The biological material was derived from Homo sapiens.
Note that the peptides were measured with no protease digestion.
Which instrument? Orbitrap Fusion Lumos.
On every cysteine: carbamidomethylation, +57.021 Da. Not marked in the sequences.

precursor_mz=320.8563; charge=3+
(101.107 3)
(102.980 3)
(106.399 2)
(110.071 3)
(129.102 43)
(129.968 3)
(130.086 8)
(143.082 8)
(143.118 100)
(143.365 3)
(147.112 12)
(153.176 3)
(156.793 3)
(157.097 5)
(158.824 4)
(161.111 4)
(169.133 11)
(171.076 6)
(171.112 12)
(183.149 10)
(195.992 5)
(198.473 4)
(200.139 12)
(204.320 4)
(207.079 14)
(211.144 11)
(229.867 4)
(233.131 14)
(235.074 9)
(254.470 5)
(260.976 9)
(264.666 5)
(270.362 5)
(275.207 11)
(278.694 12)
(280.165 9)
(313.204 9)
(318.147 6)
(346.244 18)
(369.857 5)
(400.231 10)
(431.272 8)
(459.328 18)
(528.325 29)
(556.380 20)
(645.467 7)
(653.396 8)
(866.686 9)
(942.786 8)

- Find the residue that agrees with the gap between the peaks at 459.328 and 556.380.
  The step is 97.052; proline (P) has residue mass 97.053 and matches it.

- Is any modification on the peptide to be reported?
  Yes. Reportable: oxidation on M3.

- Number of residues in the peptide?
  It contains 9 residues.

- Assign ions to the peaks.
  147.112 is y1 +K; 275.207 is y2 +K; 346.244 is y3 +A; 459.328 is y4 +L; 556.380 is y5 +P; 278.694 is y5^2; 171.112 is b2 +GI; 318.147 is b3 +M(+15.99); 129.102 is y1-18; 130.086 is y1-17; 313.204 is y6-18^2; 143.118 is a2; 183.149 is internal-PL-28; 200.139 is internal-AK; 207.079 is internal-M(+15.99)S-28; 211.144 is internal-PL; 235.074 is internal-M(+15.99)S; 101.107 is immonium K

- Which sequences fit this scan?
  #1 GIM(+15.99)SPLAKK, high

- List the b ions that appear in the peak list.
  b2 and b3.

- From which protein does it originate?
  AT-rich interactive domain-containing protein 5A (ARID5A, Q03989), residues 253 to 261 (not unique: other genes encoding it, 1).

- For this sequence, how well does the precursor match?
  The theoretical m/z is 320.8564, which gives an error of -0.3 ppm.